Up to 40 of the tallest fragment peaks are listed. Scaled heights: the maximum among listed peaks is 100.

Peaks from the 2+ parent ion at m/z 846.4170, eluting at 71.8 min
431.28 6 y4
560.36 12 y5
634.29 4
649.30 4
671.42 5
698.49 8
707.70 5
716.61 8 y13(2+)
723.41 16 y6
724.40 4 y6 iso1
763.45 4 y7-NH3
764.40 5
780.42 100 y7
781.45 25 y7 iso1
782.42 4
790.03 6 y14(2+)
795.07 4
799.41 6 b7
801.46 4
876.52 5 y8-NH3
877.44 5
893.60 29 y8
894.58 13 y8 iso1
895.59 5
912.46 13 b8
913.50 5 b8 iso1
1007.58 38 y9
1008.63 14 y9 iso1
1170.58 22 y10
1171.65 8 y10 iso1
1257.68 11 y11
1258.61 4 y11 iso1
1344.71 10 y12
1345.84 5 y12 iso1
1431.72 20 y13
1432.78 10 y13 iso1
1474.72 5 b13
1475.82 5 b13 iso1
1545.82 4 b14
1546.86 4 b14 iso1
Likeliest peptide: LFSSSYNLGYENVAK - confident
Monoisotopic mass: 1690.8203 Da | Error: -0.5 ppm | Intensity explained: 89% | Bond coverage: 13 of 14 | Protein's organism: Mesomycoplasma hyopneumoniae | Order taken from the database: N12-V13

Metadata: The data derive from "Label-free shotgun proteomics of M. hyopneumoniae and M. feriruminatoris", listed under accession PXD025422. Species listed for the study: Mesomycoplasma hyopneumoniae 232 and Mycoplasma feriruminatoris. Digestion enzyme: trypsin. Precursors were fragmented using CID; instrument: LTQ Orbitrap Velos. MS2 resolution: low (0.5 m/z tolerance).